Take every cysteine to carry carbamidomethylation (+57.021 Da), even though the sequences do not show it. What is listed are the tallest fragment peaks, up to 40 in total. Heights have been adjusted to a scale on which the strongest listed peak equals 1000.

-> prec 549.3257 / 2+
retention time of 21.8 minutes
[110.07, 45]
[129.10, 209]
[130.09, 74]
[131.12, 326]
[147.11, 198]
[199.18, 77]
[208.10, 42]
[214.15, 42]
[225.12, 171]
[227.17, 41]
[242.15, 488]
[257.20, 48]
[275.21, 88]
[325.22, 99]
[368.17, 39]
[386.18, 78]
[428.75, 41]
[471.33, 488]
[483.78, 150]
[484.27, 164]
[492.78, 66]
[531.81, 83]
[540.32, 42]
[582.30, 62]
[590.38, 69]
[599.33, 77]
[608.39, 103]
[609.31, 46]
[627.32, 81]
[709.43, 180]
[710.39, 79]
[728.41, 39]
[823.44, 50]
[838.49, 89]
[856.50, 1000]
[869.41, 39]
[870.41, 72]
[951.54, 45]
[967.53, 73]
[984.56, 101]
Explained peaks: {"110.07": "imm(H)", "129.10": "y1-H2O", "130.09": "y1-NH3", "147.11": "y1", "214.15": "a2", "225.12": "b2-NH3", "242.15": "b2", "257.20": "y2-H2O", "275.21": "y2", "325.22": "PVK internal", "368.17": "FTH-H2O internal", "386.18": "FTH internal", "428.75": "y7^2+", "471.33": "y4", "483.78": "y8-H2O^2+", "484.27": "y8-NH3^2+", "492.78": "y8^2+", "540.32": "precursor-H2O^2+", "599.33": "a5", "608.39": "y5", "609.31": "b5-H2O", "627.32": "b5", "709.43": "y6", "823.44": "b7", "838.49": "y7-H2O", "856.50": "y7", "951.54": "b8", "967.53": "y8-NH3", "984.56": "y8"}
Call: LQFTHPVKK
Certainty: 99%
Calculated mass: 1096.6393 Da
Explained intensity: 82%
Bond coverage: 7 of 8
Protein's organism: Flavobacterium johnsoniae
Observed mass: 1096.637 Da

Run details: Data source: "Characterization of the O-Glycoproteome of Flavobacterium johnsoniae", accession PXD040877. Sample origin: Flavobacterium johnsoniae UW101. Sample conditions: strain: UW101; extract: SDS-PAGE gel bands, trypsin digest. The peptides come from proteins digested with trypsin. Instrument: Orbitrap Fusion Lumos.